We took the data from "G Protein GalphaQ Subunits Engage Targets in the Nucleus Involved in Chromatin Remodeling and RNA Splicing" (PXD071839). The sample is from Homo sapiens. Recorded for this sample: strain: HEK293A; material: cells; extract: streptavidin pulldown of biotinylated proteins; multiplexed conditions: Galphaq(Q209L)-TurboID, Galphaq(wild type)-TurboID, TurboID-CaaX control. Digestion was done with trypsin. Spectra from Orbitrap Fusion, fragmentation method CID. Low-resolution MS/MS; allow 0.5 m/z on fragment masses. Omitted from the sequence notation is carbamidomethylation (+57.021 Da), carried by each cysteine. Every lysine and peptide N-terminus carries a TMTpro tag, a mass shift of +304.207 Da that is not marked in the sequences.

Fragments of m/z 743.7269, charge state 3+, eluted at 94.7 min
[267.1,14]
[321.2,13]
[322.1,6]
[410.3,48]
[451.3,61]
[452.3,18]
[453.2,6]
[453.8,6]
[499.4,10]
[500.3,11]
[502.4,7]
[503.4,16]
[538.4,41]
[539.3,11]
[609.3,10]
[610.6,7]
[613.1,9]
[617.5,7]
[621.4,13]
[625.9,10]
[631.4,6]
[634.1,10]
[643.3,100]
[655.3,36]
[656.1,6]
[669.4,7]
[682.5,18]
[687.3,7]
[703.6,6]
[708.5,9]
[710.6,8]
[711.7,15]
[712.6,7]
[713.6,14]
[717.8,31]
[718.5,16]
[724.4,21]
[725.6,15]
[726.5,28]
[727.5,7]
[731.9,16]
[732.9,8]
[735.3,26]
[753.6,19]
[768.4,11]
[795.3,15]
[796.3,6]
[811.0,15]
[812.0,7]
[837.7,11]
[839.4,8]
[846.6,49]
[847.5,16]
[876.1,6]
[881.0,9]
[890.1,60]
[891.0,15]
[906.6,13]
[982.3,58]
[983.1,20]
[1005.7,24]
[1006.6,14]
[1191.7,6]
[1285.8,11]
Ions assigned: {"y1 +K": 451.3, "y2 +S": 538.4, "y3 +A": 609.3, "y4 +D": 724.4, "y5 +A": 795.3, "y10++": 613.1, "b4": 621.4, "b7 +DGL": 906.6, "b8 +V": 1005.7, "b8++": 503.4, "b10 +GE": 1191.7, "b12++ +DG": 682.5, "b13++ +A": 717.8, "b14++ +A": 753.6, "b15++ +D": 811.0, "b16++ +A": 846.6, "b17++ +S": 890.1, "b16-H2O++": 837.7, "b17-H2O++": 881.0, "y1 isotope": 452.3, "y2 isotope": 539.3, "y5 isotope": 796.3, "b8 isotope": 1006.6}
Candidate peptides:
  TSGADGLVGEDGAADASK | 0.99
Mods: only the fixed ones; Formula: C80[13C]14H155N21[15N]4O36; Calculated monoisotopic mass: 2228.1418 Da; Mass error: +7.7 ppm; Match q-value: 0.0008; Protein match: Proline-rich protein 12 (PRR12, Q9ULL5); Residues: 655-672; Neutral mass: 2228.159 Da